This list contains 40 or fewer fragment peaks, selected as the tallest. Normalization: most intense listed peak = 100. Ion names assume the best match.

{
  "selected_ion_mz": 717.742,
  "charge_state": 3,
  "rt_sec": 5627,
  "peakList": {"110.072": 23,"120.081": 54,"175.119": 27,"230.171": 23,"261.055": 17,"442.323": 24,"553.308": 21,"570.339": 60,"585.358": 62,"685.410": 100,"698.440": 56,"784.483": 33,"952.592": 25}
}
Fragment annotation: y1 +R = 175.119 | y5 = 570.339 | y9 = 952.592 | b3 +(tmt)-IQN = 585.358 | b4 +I = 698.440 | y5-NH3 = 553.308 | cleaved tag = 230.171
Potential peptides:
- (tmt)-IQNIC(cam)NNLGVIIPAINR 0.90
PTMs: a TMT 6/10/11-plex tag on the N-terminus and carbamidomethylation on C5
Elemental formula: C91[13C]4H164N27[15N]O26S
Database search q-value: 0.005
Protein's organism: Danio rerio
Measured neutral mass: 2150.204 Da
Residues the ladder does not order: I1-N3, C5-L8, G9-I12, P13-N16

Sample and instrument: The sample was taken from Danio rerio. Sample conditions: material: liver; time: 21 days exposure. Enzymatic digestion was performed using trypsin. These spectra were measured on Q Exactive.